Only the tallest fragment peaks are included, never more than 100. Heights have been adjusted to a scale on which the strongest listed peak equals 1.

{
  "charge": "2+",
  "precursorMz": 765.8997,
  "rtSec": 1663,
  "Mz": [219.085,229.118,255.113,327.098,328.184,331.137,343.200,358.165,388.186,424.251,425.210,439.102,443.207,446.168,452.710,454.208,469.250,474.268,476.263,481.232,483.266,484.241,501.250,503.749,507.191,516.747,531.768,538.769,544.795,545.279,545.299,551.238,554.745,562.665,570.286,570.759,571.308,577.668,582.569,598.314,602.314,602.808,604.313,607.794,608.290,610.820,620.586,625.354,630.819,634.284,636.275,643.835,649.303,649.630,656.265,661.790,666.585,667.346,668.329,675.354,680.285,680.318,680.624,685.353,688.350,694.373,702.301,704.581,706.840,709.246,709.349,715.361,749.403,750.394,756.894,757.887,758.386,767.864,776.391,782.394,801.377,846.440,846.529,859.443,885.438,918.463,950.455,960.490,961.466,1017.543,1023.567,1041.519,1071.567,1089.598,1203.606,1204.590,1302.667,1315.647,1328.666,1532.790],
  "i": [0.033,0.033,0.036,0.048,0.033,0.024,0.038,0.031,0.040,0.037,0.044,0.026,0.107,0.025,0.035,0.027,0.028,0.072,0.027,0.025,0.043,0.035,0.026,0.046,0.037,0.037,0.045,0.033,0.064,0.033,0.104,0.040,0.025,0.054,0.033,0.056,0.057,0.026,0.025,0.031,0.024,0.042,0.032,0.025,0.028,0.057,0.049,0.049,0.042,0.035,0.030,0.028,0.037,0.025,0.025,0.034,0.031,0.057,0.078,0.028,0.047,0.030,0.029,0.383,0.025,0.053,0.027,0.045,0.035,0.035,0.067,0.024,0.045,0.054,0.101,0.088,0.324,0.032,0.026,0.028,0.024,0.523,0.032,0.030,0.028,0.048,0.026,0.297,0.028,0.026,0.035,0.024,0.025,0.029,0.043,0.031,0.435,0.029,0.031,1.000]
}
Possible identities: {"IDVDKNPGFAGQ(deam)LR": 0.95}
Modified residues: deamidation on Q12; Precursor mass error: +0.7 ppm; Intensity explained: 40%; Cleavages seen: 9 of 13; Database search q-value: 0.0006; Protein: Thioredoxin (CCNA_00109, A0A0H3C5Z7); Protein's organism: Caulobacter vibrioides; Neutral mass: 1529.785 Da; Order not fixed by the main ion series: G8-F9, G11-R14
Interpreted peaks: {"y8": 846.440, "y12": 1302.667, "b6": 685.353, "y9": 960.490, "b4": 443.207, "y5": 545.299, "precursor-18^2": 756.894, "b6-17": 668.329, "y4": 474.268, "y13^2": 709.349, "y10^2": 544.795, "b5": 571.308, "b6-18": 667.346, "y7": 749.403, "b4-18": 425.210, "y11": 1203.606, "b2": 229.118, "b3": 328.184, "b7": 782.394, "y6-17": 675.354, "y10-17": 1071.567, "y11^2": 602.314}

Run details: Source organism: Caulobacter vibrioides NA1000. Experimental condition: strain: NA1000; medium: PYE. The enzyme used for digestion was trypsin. For these measurements the instrument was timsTOF Pro.